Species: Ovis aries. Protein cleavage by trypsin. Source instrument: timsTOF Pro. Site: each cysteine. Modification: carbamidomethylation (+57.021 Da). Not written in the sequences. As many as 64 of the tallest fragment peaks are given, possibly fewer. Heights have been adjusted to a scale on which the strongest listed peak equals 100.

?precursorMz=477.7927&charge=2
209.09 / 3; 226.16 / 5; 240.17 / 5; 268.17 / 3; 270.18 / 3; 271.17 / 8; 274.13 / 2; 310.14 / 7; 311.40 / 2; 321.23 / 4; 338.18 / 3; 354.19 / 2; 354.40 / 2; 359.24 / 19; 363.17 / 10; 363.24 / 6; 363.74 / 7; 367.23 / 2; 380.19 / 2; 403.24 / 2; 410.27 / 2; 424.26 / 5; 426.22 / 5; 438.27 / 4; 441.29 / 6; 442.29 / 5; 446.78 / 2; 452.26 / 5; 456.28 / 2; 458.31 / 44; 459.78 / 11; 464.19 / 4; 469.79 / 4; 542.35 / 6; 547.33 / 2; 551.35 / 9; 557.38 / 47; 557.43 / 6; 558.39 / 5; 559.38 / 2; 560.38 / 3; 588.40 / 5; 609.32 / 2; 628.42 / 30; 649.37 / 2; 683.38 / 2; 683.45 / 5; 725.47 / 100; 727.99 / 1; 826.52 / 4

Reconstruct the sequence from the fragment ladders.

The 2+ precursor at m/z 477.7927 corresponds to a neutral mass of 953.571 Da.

y series read C-terminus first; origin at water plus a proton (19.018):
y 359.24: +340.22 = an unresolved gap
y 458.31: +99.07 = V
y 557.38: +99.07 = V
y 628.42: +71.04 = A
y 725.47: +97.05 = P
y 826.52: +101.05 = T
Difference between MH+ and the last y ion: 128.06 = Q

Putting the steps together: QTPAVV[340.22 Da]. This is not a full sequence.

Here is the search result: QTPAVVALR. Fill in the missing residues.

- ALR: calculated 340.222, observed 340.22
Total: 953.566 Da calculated, 953.571 Da from the precursor.

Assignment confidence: very strong
Marked peaks:
mz,ion
268.17,internal-PAV
270.18,internal-AVV
271.17,y2-17
310.14,b3-17
359.24,y3
363.24,y7^2+
380.19,b4-18
438.27,internal-PAVVA
458.31,y4
557.38,y5
628.42,y6
649.37,b7-18
725.47,y7
826.52,y8